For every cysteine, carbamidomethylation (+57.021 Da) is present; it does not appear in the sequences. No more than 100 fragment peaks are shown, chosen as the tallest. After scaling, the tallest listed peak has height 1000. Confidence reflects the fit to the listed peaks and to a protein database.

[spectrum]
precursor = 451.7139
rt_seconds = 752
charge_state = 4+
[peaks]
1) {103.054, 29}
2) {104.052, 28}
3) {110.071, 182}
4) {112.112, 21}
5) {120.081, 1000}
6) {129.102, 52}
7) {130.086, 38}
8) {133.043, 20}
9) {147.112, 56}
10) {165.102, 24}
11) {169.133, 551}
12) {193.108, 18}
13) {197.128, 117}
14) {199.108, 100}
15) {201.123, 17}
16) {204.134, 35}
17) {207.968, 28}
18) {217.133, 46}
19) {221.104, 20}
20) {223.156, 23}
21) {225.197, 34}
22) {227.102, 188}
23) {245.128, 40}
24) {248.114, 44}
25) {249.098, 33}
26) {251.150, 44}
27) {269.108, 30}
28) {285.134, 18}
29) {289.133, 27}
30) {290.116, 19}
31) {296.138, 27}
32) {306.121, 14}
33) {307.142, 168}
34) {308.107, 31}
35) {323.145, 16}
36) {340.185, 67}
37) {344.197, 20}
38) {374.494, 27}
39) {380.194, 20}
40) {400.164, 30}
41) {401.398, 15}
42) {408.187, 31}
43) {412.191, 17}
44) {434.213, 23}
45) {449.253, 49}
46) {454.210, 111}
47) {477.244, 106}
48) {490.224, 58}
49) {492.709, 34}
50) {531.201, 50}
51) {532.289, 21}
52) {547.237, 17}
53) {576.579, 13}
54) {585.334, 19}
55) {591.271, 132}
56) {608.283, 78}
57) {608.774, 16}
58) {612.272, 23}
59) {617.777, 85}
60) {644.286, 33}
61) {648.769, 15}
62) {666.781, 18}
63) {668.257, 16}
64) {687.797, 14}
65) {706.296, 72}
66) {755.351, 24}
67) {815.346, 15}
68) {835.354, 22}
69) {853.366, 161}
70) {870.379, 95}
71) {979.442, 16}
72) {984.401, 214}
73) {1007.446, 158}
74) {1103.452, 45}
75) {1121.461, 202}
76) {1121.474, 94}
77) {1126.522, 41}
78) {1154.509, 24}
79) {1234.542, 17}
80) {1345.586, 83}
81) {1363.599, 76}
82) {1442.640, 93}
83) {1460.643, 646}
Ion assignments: {"147.112": "y1 +K", "307.142": "y2 +C", "454.210": "y3 +F", "591.271": "y4 +H", "296.138": "y4(2+)", "706.296": "y5 +D", "853.366": "y6 +F", "984.401": "y7 +M", "492.709": "y7(2+)", "1121.461": "y8 +H", "374.494": "y8(3+)", "1234.542": "y9 +L", "617.777": "y9(2+)", "412.191": "y9(3+)", "1363.599": "y10 +E", "1460.643": "y11 +P", "245.128": "b2 +FP", "344.197": "b3 +V", "129.102": "y1-H2O", "130.086": "y1-NH3", "289.133": "y2-H2O", "290.116": "y2-NH3", "835.354": "y6-H2O", "1103.452": "y8-H2O", "608.774": "y9-H2O(2+)", "1345.586": "y10-H2O", "1442.640": "y11-H2O", "217.133": "a2", "169.133": "internal PV-CO", "197.128": "internal PV", "199.108": "internal PE-CO", "223.156": "internal LH-CO", "227.102": "internal PE", "251.150": "internal LH", "269.108": "internal HM", "285.134": "internal HF", "308.107": "internal FC", "340.185": "internal PEL", "380.194": "internal ELH", "400.164": "internal FDH", "477.244": "internal PELH", "531.201": "internal HMFD", "608.283": "internal PELHM", "755.351": "internal PELHMF", "104.052": "M immonium", "110.071": "H immonium", "120.081": "F immonium", "133.043": "C(cam) immonium"}
Interpretation: FPVPELHMFDHFCK [99%]
Modified residues: only the fixed ones; Formula: C85H118N20O20S2; Calculated monoisotopic mass: 1802.8273 Da; Mass error: -0.4 ppm; Cleavages seen: 12 of 13; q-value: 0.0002; Observed mass: 1802.826 Da; Residues whose order the peaks leave open: F1-P2

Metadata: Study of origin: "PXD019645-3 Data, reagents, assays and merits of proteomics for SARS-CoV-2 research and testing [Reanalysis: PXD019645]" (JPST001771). Digestion enzyme: trypsin. The mass spectrometer was Orbitrap Fusion Lumos.